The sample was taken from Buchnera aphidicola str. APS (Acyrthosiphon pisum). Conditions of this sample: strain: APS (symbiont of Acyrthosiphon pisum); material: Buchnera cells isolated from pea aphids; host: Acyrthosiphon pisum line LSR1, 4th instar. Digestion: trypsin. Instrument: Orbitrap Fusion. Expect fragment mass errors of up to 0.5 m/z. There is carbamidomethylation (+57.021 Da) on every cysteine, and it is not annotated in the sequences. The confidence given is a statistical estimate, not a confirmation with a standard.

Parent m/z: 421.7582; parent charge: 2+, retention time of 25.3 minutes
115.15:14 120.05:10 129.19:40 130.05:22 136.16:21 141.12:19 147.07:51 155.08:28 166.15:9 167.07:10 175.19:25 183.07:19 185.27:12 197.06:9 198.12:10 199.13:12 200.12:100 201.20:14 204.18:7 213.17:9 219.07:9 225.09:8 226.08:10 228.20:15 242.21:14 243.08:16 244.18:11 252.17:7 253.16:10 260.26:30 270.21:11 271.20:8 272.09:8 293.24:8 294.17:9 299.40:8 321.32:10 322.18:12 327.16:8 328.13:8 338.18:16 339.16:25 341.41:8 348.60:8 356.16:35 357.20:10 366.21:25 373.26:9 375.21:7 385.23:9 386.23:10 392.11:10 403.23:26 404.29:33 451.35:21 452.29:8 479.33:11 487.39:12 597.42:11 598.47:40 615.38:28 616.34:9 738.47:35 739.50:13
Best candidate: NIQNLLK
Posterior probability: 95%
Alternative assignments: none
Modifications: none | Monoisotopic mass: 841.5022 Da | Share of listed intensity explained: 36% | Bond coverage: 5 of 6 | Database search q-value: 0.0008 | Protein: Chaperone protein DnaK (dnaK, O32464) | Location: 587-593 | Neutral mass: 841.502 Da | Stretches of unproven order: N1-I2
Fragment ions: 147.07 y_1, 260.26 y_2, 373.26 y_3, 487.39 y_4, 615.38 y_5, 228.20 b_2, 356.16 b_3, 129.19 y_1-H2O, 242.21 y_2-H2O, 338.18 b_3-H2O, 339.16 b_3-NH3, 200.12 a_2, 357.20 b_3+i, 616.34 y_5+i